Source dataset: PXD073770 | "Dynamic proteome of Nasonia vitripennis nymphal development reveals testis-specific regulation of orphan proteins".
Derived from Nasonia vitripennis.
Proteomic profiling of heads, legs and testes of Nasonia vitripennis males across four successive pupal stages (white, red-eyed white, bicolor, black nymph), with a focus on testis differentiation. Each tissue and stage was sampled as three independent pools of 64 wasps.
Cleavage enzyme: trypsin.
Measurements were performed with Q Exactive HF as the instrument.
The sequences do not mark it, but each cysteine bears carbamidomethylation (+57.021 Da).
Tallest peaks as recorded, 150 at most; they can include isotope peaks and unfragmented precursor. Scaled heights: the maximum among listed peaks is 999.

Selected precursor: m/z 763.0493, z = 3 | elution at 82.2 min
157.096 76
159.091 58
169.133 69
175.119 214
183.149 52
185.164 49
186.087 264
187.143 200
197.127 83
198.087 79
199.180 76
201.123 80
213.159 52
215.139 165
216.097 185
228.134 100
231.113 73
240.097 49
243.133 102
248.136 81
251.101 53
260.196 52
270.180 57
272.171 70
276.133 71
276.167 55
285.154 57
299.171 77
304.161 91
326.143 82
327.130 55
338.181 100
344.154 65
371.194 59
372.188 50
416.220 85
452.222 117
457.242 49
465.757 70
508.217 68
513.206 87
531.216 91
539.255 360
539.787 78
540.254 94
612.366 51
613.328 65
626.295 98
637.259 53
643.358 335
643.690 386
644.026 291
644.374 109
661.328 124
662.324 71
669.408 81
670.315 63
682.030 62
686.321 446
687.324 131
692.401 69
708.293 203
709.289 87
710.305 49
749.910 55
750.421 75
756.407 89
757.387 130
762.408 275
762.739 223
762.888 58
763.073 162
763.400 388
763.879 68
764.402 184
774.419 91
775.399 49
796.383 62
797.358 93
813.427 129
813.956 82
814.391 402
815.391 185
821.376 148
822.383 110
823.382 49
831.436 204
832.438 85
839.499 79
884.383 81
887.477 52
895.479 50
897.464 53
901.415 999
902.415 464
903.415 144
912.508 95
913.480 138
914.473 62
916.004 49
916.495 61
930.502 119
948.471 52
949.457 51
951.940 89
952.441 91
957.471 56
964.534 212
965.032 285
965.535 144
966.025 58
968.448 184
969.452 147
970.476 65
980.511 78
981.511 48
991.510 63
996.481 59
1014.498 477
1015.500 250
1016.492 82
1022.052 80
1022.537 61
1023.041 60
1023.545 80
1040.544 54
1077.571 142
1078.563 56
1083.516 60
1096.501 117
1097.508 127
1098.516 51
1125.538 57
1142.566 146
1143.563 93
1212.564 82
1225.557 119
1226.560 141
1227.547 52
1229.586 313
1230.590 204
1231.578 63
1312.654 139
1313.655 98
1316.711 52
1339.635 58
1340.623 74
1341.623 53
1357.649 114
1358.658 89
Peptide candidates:
* QFANSLLGVQSQLSQFSNYR [high]
Modifications: none; Molecular formula: C101H155N29O32; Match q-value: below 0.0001; Order not shown by the fragments: Q1-F2, A3-L6
Interpreted peaks: [(157.096, "int. GV"), (175.119, "y(1)+"), (186.087, "int. AN"), (198.087, "int. QS-H2O"), (201.123, "int. SL"), (216.097, "int. QS"), (228.134, "int. VQ"), (248.136, "a(2)+"), (270.180, "int. LGV"), (276.133, "b(2)+"), (285.154, "int. GVQ"), (326.143, "int. QSQ-H2O"), (338.181, "y(2)+"), (344.154, "int. QSQ"), (372.188, "int. GVQS"), (452.222, "y(3)+"), (457.242, "int. QSQL"), (531.216, "b(5)-NH3+"), (539.255, "y(4)+"), (540.254, "y(4)+ isotope"), (661.328, "b(6)+"), (670.315, "y(11)-H2O++"), (686.321, "y(5)+"), (687.324, "y(5)+ isotope"), (756.407, "b(7)-H2O+"), (774.419, "b(7)+"), (796.383, "y(6)-H2O+"), (797.358, "y(6)-NH3+"), (813.427, "b(8)-H2O+"), (814.391, "y(6)+"), (815.391, "y(6)+ isotope"), (831.436, "b(8)+"), (832.438, "b(8)+ isotope"), (884.383, "y(7)-NH3+"), (901.415, "y(7)+"), (902.415, "y(7)+ isotope"), (903.415, "y(7)+ 2nd isotope"), (913.480, "b(9)-NH3+"), (930.502, "b(9)+"), (996.481, "y(8)-H2O+"), (1014.498, "y(8)+"), (1015.500, "y(8)+ isotope"), (1040.544, "b(10)-H2O+"), (1125.538, "y(9)-NH3+"), (1142.566, "y(9)+"), (1143.563, "y(9)+ isotope"), (1212.564, "y(10)-NH3+"), (1229.586, "y(10)+"), (1230.590, "y(10)+ isotope"), (1339.635, "y(11)-H2O+"), (1340.623, "y(11)-NH3+"), (1341.623, "y(11)-NH3+ isotope"), (1357.649, "y(11)+"), (1358.658, "y(11)+ isotope")]